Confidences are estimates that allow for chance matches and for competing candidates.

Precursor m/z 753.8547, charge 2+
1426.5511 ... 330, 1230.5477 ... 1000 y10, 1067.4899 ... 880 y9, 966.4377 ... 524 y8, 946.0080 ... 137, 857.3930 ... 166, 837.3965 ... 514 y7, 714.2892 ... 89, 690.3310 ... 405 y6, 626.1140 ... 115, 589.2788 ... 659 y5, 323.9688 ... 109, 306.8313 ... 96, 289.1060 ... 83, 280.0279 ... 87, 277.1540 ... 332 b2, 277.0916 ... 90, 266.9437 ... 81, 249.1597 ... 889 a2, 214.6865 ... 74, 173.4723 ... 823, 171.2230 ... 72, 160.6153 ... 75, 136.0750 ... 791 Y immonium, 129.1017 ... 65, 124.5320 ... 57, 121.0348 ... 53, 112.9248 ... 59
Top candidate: LYYTEFTPTEKD [secure, 99%]
Chemical formula: C70H99N13O24
Calculated monoisotopic mass: 1505.6926 Da
Intensity explained: 69%
Source protein: Beta-2-microglobulin (B2M, P61769)
Protein positions: 85-96
Neutral mass: 1505.695 Da
Order taken from the database: L1-Y2, P8-D12

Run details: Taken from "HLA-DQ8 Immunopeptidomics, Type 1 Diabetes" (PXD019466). Organism of origin: Homo sapiens. Recorded for this sample: material: B lymphoblastoid cells (EBV-transformed), HLA-DQ8 immunopurified peptides; extract: anti-HLA-DQ immunoaffinity, acid elution. No enzymatic digestion preceded the measurement of these peptides. Tandem mass spectra were obtained on Orbitrap Fusion.